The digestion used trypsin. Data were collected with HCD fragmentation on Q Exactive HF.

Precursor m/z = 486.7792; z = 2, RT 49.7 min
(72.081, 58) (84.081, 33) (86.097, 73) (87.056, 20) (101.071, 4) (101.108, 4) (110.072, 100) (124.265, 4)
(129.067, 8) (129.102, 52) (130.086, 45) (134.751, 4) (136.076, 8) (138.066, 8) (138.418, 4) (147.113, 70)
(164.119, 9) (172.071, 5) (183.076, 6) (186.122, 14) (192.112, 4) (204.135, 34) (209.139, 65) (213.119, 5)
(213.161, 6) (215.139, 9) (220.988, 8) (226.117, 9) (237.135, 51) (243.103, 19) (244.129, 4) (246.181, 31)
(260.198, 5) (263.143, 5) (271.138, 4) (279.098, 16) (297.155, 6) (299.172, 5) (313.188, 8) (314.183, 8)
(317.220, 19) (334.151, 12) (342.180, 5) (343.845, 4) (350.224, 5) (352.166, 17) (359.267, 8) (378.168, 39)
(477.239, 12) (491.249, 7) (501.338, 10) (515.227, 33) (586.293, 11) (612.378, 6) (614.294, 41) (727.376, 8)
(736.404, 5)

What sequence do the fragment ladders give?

The precursor's neutral mass is 971.544 Da, given m/z 486.7792 and charge 2+.

The y-ion series, read from the C-terminus, with a start of 19.018 (water plus a proton):
y1 147.113: +128.095 = K
y2 246.181: +99.068 = V
y3 359.267: +113.086 = L/I
From the final y ion to the whole peptide (MH+): 613.28 = residues not identified by this step

Reading the b ions from the N-terminus, with a proton (1.007) as the start:
b2 237.135: +236.128 = a gap that could be H + V
b3 352.166: +115.031 = D
b4 515.227: +163.061 = Y
b5 614.294: +99.067 = V
b6 727.376: +113.082 = L/I
Step from the last b ion to MH+ less water: 227.16 = a gap that could be K + V

Result: (236.128 Da)DYVLVK, incomplete where a mass is shown. L = Leu or Ile.

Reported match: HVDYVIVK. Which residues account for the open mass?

236.128: HV, 236.127 by calculation
Peptide mass: 971.544 Da (calculated).

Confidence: 99%
Fragment assignments:
110.072  H immonium
86.097  L/I immonium
147.113  y_1
209.139  a_2
72.081  V immonium
129.102  y_1-H2O
237.135  b_2
130.086  y_1-NH3
614.294  b_5
378.168  int(VDY)
84.081  K-NH3 immonium
515.227  b_4
246.181  y_2
352.166  b_3
279.098  int(DY)
334.151  b_3-H2O
727.376  b_6
136.076  Y immonium
359.267  y_3
491.249  int(DYVI)
213.161  int(VI)
101.108  K immonium